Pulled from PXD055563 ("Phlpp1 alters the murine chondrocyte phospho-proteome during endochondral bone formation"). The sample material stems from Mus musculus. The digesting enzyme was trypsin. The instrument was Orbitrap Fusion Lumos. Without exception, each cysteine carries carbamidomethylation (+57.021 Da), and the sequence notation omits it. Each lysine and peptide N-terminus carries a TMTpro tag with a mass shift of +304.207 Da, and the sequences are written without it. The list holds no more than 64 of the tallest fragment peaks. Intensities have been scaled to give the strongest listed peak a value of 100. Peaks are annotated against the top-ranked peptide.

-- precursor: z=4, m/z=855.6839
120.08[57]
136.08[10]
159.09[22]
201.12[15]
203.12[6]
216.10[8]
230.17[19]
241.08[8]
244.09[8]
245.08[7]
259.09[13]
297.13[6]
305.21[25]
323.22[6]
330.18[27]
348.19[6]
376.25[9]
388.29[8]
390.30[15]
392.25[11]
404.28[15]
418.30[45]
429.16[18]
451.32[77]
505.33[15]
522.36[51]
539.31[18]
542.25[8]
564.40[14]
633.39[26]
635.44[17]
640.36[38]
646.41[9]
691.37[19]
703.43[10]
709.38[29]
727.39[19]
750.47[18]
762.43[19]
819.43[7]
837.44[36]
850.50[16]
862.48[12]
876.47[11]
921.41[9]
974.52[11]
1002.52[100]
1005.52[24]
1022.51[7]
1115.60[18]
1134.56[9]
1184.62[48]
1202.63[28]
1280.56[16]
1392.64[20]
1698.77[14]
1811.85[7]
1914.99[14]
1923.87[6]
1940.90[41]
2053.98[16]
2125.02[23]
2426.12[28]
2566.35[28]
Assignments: none
Possible sequences: no confident match
Neutral mass: 3418.706 Da